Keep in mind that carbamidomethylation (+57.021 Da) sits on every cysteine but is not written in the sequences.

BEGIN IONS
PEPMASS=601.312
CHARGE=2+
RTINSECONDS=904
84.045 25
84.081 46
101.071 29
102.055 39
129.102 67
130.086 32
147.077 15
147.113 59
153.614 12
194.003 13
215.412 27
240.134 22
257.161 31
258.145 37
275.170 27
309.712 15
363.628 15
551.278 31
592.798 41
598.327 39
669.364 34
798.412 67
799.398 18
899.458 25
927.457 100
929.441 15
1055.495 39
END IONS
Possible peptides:
1. RLQAEAEEQK (0.99)
Molecular formula: C49H84N16O19; Calculated mass: 1200.6099 Da; Share of listed intensity explained: 80%; Bonds covered: 5 of 9; Source protein: LIM domain only protein 7 (LMO7, Q8WWI1); Order not shown by the fragments: R1-E5
Interpreted peaks:
84.045 imm. E-H2O
84.081 imm. K-NH3
101.071 imm. Q
102.055 imm. E
129.102 y(1)-H2O
130.086 y(1)-NH3
147.113 y(1)
257.161 y(2)-H2O
258.145 y(2)-NH3
275.170 y(2)
592.798 parent-NH3²⁺
598.327 b(5)
669.364 b(6)
798.412 b(7)
899.458 a(8)
927.457 b(8)
1055.495 b(9)

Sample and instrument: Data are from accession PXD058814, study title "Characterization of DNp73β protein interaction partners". The sample comes from Homo sapiens. Conditions of this sample: strain: Saos-2; material: cells; extract: co-immunoprecipitate. Peptides were produced with trypsin as the protease. Peptides were fragmented with HCD and the spectra were recorded on Q Exactive HF.